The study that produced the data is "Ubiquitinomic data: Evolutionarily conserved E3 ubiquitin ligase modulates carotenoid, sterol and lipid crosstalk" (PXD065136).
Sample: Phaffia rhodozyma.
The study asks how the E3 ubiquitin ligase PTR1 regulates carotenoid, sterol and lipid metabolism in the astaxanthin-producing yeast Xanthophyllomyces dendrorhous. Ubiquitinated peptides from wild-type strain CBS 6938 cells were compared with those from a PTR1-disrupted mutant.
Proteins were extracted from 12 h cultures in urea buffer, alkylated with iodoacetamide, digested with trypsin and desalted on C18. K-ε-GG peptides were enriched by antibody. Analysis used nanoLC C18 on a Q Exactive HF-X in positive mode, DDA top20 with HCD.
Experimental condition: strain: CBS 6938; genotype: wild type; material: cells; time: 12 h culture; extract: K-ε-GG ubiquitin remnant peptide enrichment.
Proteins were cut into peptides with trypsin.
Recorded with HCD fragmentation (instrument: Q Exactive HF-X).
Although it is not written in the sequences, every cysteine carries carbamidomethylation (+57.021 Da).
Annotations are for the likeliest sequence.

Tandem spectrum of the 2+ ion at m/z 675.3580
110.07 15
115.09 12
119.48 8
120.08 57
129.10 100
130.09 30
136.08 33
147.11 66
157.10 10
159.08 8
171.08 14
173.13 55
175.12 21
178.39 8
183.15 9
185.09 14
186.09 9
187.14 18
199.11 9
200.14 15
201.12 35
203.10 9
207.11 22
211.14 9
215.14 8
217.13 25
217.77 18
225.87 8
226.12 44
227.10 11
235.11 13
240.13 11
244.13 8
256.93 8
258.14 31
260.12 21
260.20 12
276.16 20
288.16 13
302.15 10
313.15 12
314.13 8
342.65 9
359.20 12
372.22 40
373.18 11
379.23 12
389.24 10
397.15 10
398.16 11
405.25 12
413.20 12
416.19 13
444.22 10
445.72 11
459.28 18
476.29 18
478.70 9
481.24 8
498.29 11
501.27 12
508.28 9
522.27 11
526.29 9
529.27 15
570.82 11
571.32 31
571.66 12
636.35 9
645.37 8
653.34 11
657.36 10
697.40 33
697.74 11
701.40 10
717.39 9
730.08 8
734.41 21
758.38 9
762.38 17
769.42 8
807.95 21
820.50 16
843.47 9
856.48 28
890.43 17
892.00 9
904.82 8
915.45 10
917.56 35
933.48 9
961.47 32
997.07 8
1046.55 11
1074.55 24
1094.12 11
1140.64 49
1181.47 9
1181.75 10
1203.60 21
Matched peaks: imm(F) 120.08 | y(1)-H2O 129.10 | y(1)-NH3 130.09 | y(1) 147.11 | y(2)-H2O 258.14 | y(2) 276.16 | b(3) 373.18 | y(3) 389.24 | b(7)++ 445.72 | b(8)++ 481.24 | b(9)-NH3++ 529.27 | b(6) 762.38 | b(7) 890.43 | b(8) 961.47 | a(9) 1046.55 | b(9) 1074.55 | b(10) 1203.60
Leading candidate: TRDLFEQALEK - 99%
Molecular formula: C59H96N16O20
Precursor mass error: +2.0 ppm
Explained intensity: 28%
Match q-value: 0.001
Protein: Pre-mRNA-splicing factor SYF1 (A0A0F7SJC8)
Organism: Phaffia rhodozyma
Neutral mass: 1348.701 Da
Order not fixed by the main ion series: T1-D3, L4-E6
Probably mixed in: PESVLPANNANPPVLGHGIK, charge 3, m/z 675.37; its peaks: b(2) 227.10 | y(2) 260.20 | b(3) 314.13 | b(4) 413.20 | b(5) 526.29 | y(8) 820.50 | y(9) 917.56